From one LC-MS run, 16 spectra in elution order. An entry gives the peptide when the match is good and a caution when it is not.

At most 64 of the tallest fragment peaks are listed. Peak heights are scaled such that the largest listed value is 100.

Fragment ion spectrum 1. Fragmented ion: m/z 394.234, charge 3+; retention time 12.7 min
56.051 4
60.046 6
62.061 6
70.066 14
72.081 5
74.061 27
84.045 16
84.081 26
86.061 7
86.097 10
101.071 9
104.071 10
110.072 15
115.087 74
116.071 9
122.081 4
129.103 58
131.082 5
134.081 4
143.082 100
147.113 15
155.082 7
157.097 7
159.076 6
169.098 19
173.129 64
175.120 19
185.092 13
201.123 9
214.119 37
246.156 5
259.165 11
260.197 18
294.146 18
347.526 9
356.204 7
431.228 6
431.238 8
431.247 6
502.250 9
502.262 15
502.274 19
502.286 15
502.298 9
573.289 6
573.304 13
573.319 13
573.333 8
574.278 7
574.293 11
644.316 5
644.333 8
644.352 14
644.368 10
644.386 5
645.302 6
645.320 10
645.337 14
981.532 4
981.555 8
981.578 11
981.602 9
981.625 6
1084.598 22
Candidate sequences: unknown
Measured neutral mass: 1179.680 Da

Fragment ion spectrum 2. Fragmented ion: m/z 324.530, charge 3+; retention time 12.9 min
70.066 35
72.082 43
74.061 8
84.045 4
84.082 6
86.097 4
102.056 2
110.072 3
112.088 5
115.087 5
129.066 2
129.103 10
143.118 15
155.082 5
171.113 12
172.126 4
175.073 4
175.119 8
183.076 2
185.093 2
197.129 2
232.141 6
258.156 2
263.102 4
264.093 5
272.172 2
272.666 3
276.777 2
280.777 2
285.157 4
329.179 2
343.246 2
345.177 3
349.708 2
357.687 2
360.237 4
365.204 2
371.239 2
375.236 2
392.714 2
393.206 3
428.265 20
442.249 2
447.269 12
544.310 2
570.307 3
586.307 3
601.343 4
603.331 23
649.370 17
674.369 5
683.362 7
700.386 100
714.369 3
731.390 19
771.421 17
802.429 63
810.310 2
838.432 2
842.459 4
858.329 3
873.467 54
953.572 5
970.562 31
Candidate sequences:
1. RTIGPSKGR (prob. 98%)
Mods: none
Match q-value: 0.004
From protein: Ribosome biogenesis inhibitor MINAS-60 (RBM10, P0DW28)
Measured neutral mass: 970.568 Da
Labelled peaks: 175.119 -> y1, 232.141 -> y2, 360.237 -> y3, 447.269 -> y4, 272.666 -> y5++, 601.343 -> y6, 258.156 -> b2, 371.239 -> b3, 428.265 -> b4, 343.246 -> a3, 70.066 -> immonium P, 74.061 -> immonium T, 84.082 -> immonium K-NH3, 86.097 -> immonium L/I, 112.088 -> immonium R-NH3

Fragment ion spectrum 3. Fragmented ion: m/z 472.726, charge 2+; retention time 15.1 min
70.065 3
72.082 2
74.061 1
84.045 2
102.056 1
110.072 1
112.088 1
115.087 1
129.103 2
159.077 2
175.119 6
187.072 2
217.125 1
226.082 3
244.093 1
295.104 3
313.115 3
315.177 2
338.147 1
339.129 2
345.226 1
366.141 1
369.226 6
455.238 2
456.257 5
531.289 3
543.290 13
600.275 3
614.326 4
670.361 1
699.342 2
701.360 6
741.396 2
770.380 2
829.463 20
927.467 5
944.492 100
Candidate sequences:
1. ENSASSPPR (prob. 98%)
Mods: none
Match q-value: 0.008
From protein: Fanconi anemia group J protein (BRIP1, Q9BX63)
Measured neutral mass: 943.437 Da
Labelled peaks: 175.119 -> y1, 369.226 -> y3, 456.257 -> y4, 543.290 -> y5, 614.326 -> y6, 701.360 -> y7, 244.093 -> b2, 226.082 -> b2-H2O, 313.115 -> b3-H2O, 102.056 -> a1, 70.065 -> immonium P, 84.045 -> immonium E-H2O, 112.088 -> immonium R-NH3

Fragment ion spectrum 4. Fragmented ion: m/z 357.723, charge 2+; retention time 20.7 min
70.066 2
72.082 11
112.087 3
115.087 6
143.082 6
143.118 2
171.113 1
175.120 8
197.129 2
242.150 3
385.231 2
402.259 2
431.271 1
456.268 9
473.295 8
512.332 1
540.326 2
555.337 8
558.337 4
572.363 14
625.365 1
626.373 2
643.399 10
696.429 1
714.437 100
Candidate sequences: unassigned
Measured neutral mass: 713.431 Da

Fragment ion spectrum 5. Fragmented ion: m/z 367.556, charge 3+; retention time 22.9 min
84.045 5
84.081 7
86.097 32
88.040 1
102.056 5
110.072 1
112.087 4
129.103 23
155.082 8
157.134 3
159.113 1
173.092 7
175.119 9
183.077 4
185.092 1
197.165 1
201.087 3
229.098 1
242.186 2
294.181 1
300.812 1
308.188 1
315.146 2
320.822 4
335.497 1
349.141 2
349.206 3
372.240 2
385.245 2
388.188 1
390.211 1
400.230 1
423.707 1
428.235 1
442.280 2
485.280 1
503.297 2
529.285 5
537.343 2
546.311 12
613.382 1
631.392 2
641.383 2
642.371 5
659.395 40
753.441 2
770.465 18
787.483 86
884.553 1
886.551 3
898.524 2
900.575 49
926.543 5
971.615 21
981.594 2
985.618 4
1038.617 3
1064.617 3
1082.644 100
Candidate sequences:
1. EAIKITNRR (prob. 95%)
Mods: none
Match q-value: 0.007
From protein: V-type proton ATPase subunit D (ATP6V1D, Q9Y5K8)
Measured neutral mass: 1099.646 Da
Labelled peaks: 175.119 -> y1, 546.311 -> y4, 659.395 -> y5, 787.483 -> y6, 900.575 -> y7, 971.615 -> y8, 201.087 -> b2, 926.543 -> b8, 428.235 -> y3-NH3, 529.285 -> y4-NH3, 641.383 -> y5-H2O, 642.371 -> y5-NH3, 770.465 -> y6-NH3, 385.245 -> y6-H2O++, 442.280 -> y7-NH3++, 183.077 -> b2-H2O, 537.343 -> b5-H2O, 102.056 -> a1, 173.092 -> a2, 242.186 -> internal-IK, 84.045 -> immonium E-H2O, 84.081 -> immonium K-NH3, 86.097 -> immonium L/I, 112.087 -> immonium R-NH3

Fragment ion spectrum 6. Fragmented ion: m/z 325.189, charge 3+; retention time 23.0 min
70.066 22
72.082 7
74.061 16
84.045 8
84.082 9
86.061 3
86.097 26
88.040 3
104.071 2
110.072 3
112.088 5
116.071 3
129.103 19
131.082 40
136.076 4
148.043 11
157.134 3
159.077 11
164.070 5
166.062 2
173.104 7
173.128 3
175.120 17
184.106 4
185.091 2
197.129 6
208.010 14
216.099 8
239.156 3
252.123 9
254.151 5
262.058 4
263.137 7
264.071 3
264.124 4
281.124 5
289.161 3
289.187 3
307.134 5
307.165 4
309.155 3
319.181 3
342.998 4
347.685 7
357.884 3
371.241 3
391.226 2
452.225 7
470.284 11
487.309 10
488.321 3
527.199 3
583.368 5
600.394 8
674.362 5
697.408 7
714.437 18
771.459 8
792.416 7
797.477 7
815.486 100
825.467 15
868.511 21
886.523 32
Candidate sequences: not identified
Measured neutral mass: 972.545 Da

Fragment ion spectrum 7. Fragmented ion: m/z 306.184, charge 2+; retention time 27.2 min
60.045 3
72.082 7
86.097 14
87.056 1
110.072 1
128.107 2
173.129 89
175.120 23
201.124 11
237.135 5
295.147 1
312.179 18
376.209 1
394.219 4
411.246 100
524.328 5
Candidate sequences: not identified
Measured neutral mass: 610.353 Da

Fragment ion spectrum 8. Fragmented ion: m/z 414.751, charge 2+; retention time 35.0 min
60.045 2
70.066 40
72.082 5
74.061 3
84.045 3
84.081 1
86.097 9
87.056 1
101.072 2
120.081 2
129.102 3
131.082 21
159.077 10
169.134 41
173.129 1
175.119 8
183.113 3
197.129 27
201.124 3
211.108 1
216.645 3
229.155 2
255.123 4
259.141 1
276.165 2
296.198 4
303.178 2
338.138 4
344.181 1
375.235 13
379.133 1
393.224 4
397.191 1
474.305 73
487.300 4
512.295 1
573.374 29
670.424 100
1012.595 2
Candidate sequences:
1. SAPVVVTR (prob. 95%)
Mods: none
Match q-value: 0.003
From protein: Forkhead box protein K1 (FOXK1, P85037)
Measured neutral mass: 827.487 Da
Labelled peaks: 175.119 -> y1, 276.165 -> y2, 375.235 -> y3, 474.305 -> y4, 573.374 -> y5, 670.424 -> y6, 159.077 -> b2, 259.141 -> y2-NH3, 60.045 -> a1, 131.082 -> a2, 169.134 -> internal-PV-CO, 173.129 -> internal-VT-CO, 183.113 -> internal-VT-H2O, 197.129 -> internal-PV, 201.124 -> internal-VT, 296.198 -> internal-PVV, 70.066 -> immonium P, 72.082 -> immonium V, 74.061 -> immonium T

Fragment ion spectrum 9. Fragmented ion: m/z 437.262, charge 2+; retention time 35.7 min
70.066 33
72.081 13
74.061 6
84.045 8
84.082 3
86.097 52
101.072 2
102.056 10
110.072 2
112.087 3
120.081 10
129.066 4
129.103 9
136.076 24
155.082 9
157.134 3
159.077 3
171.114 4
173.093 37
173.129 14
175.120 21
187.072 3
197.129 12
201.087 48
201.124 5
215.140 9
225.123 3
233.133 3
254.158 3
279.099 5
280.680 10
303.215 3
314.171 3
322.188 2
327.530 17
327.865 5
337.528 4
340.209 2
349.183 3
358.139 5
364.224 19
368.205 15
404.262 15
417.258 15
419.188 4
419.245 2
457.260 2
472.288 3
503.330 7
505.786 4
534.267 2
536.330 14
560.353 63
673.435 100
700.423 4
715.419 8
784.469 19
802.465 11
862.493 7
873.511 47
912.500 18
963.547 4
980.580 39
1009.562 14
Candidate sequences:
1. AELGVTKR (prob. 98%)
Mods: none
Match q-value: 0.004
From protein: Protein FAM32A (FAM32A, Q9Y421)
Measured neutral mass: 872.509 Da
Labelled peaks: 175.120 -> y1, 303.215 -> y2, 404.262 -> y3, 503.330 -> y4, 560.353 -> y5, 280.680 -> y5++, 673.435 -> y6, 201.087 -> b2, 314.171 -> b3, 784.469 -> y7-H2O, 173.093 -> a2, 873.511 -> precursor, 171.114 -> internal-LG, 173.129 -> internal-VT-CO, 201.124 -> internal-VT, 72.081 -> immonium V, 74.061 -> immonium T, 84.045 -> immonium E-H2O, 84.082 -> immonium K-NH3, 86.097 -> immonium L/I, 102.056 -> immonium E, 112.087 -> immonium R-NH3

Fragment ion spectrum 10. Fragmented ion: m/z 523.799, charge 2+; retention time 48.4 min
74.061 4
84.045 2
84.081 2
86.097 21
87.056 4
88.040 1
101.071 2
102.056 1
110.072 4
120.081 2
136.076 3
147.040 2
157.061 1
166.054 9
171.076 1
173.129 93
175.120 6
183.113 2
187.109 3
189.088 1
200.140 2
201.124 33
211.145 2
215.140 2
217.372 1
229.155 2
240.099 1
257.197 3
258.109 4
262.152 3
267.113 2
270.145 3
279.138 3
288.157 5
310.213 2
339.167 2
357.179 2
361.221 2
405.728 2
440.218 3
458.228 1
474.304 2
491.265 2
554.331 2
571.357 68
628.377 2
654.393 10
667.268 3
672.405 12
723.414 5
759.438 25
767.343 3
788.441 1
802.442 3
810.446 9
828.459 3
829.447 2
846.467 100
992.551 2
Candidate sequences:
1. SLSSTPLVSR (prob. 98%)
Mods: none
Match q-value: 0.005
From protein: Transmembrane and coiled-coil domain-containing protein 3 (TMCO3, Q6UWJ1)
Measured neutral mass: 1045.583 Da
Labelled peaks: 175.120 -> y1, 262.152 -> y2, 361.221 -> y3, 474.304 -> y4, 571.357 -> y5, 672.405 -> y6, 759.438 -> y7, 846.467 -> y8, 201.124 -> b2, 288.157 -> b3, 554.331 -> y5-NH3, 654.393 -> y6-H2O, 828.459 -> y8-H2O, 829.447 -> y8-NH3, 183.113 -> b2-H2O, 270.145 -> b3-H2O, 357.179 -> b4-H2O, 458.228 -> b5-H2O, 173.129 -> a2, 171.076 -> internal-ST-H2O, 187.109 -> internal-VS, 189.088 -> internal-ST, 211.145 -> internal-PL, 310.213 -> internal-PLV, 74.061 -> immonium T, 86.097 -> immonium L/I

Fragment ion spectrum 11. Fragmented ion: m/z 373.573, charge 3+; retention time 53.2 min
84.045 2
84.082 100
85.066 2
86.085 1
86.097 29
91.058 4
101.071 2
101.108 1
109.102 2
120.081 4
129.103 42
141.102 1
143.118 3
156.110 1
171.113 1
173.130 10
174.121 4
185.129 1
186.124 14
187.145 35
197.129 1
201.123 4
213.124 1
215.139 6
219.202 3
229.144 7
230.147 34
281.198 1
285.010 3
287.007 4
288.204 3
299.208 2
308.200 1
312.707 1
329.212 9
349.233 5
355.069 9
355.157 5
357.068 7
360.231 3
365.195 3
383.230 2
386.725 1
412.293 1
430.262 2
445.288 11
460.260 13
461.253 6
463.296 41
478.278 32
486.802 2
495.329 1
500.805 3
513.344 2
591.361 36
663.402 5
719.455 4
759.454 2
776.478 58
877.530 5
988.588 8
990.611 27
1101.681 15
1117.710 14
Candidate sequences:
1. KTLGGVIFRK (prob. 85%)
2. another sequence or form (prob. 15%)
Mods: none
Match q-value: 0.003
From protein: Ly6/PLAUR domain-containing protein 8 (LYPD8, Q6UX82)
Measured neutral mass: 1117.697 Da
Labelled peaks: 719.455 -> y6, 360.231 -> y6++, 776.478 -> y7, 445.288 -> y8++, 990.611 -> y9, 230.147 -> b2, 229.144 -> b5++, 486.802 -> b9++, 129.103 -> y1-H2O, 759.454 -> y7-NH3, 213.124 -> b2-NH3, 383.230 -> b4-NH3, 101.108 -> a1, 84.082 -> immonium K-NH3, 86.097 -> immonium L/I, 120.081 -> immonium F

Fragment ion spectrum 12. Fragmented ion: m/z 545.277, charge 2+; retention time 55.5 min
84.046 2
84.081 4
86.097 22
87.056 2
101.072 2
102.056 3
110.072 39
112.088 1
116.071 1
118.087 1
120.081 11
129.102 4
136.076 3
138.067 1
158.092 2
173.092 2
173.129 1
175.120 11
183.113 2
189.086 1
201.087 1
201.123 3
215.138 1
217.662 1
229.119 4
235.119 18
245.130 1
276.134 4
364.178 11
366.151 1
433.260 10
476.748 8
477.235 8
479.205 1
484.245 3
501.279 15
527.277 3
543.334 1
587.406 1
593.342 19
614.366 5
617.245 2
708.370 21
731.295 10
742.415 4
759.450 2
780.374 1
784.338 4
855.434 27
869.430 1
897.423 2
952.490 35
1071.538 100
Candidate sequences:
1. HPFDGTFIR (prob. 90%)
Mods: none
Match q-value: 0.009
From protein: DNA mismatch repair protein Msh6 (MSH6, P52701)
Measured neutral mass: 1088.539 Da
Labelled peaks: 175.120 -> y1, 593.342 -> y5, 708.370 -> y6, 855.434 -> y7, 952.490 -> y8, 476.748 -> y8++, 235.119 -> b2, 158.092 -> y1-NH3, 364.178 -> b3-H2O, 479.205 -> b4-H2O, 784.338 -> b7-H2O, 897.423 -> b8-H2O, 245.130 -> internal-PF, 86.097 -> immonium L/I, 110.072 -> immonium H, 112.088 -> immonium R-NH3, 120.081 -> immonium F

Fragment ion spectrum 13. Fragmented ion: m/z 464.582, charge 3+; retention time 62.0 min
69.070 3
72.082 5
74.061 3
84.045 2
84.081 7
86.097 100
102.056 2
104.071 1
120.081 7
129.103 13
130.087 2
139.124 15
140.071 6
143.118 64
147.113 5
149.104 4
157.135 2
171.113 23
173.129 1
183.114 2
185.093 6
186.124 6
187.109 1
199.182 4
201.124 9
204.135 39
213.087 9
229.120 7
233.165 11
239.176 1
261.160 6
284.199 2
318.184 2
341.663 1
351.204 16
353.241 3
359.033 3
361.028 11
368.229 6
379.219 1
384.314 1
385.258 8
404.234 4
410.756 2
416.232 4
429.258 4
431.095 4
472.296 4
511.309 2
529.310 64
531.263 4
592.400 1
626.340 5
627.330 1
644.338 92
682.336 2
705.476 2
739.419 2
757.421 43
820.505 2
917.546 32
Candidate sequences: no reliable match
Measured neutral mass: 1390.724 Da

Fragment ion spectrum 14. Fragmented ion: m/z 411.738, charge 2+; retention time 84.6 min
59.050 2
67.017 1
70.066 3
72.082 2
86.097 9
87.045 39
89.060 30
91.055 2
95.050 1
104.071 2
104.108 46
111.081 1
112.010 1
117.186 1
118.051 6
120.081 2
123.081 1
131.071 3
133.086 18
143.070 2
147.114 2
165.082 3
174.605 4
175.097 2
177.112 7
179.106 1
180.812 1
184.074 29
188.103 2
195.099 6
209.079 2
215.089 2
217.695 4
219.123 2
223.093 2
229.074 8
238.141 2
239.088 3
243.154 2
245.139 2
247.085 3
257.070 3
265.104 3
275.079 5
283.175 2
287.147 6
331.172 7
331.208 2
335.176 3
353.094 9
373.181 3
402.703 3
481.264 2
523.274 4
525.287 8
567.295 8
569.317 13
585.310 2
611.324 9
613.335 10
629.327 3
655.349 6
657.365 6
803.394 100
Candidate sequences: unassigned
Measured neutral mass: 821.461 Da

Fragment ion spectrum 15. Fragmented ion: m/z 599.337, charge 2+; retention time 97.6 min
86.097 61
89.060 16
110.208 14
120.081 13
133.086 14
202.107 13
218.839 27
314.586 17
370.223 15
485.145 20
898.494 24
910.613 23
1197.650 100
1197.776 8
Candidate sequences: unidentified
Measured neutral mass: 1196.659 Da

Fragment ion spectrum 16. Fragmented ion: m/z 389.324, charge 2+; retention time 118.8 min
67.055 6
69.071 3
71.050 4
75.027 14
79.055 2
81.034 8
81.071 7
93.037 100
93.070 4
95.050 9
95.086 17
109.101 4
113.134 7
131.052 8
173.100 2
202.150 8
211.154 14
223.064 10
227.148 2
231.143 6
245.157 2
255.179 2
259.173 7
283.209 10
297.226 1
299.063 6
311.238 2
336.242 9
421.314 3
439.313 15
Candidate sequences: unknown
Measured neutral mass: 776.633 Da

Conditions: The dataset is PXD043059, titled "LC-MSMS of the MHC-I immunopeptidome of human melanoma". The sample originates from Homo sapiens. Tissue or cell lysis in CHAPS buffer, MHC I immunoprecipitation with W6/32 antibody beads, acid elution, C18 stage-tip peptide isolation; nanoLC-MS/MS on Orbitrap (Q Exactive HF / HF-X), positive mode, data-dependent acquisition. Recorded for this sample: extract: MHC class I immunoprecipitated peptides. The peptides were measured without protease digestion.